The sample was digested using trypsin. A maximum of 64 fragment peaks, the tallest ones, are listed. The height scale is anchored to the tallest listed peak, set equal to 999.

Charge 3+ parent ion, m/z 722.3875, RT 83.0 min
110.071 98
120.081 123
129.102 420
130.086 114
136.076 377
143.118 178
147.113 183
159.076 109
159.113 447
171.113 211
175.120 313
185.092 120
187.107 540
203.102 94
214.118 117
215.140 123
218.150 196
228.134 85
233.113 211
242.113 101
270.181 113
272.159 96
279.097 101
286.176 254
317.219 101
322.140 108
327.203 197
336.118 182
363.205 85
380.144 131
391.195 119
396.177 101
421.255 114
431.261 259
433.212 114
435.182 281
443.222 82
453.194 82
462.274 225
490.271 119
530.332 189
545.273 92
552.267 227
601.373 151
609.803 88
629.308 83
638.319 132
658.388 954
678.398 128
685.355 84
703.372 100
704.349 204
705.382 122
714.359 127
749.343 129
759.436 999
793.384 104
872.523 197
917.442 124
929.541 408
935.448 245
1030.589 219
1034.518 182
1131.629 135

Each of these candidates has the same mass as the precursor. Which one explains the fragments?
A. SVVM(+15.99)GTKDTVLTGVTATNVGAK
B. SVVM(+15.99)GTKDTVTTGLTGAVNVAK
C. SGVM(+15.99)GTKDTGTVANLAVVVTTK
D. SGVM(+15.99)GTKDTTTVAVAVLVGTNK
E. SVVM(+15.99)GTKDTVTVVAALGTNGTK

Best fit: B

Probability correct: 0.99
What each peak is: 129.10: y1-H2O+ | 130.09: y1-NH3+ | 143.12: int GL-CO | 147.11: y1+ | 159.08: int GT | 159.11: y3++ | 171.11: int GL | 185.09: int TT-H2O | 187.11: b2+ | 203.10: int TT | 214.12: int VN | 215.14: int LT | 218.15: y2+ | 228.13: int GAV | 272.16: int TGL | 286.18: b3+ | 317.22: y3+ | 431.26: y4+ | 433.21: b4+ | 530.33: y5+ | 601.37: y6+ | 609.80: b12-H2O++ | 638.32: b13-H2O++ | 658.39: y7+ | 759.44: y8+ | 872.52: y9+ | 917.44: b9-H2O+ | 929.54: y10+ | 935.45: b9+ | 1030.59: y11+ | 1034.52: b10+ | 1131.63: y12+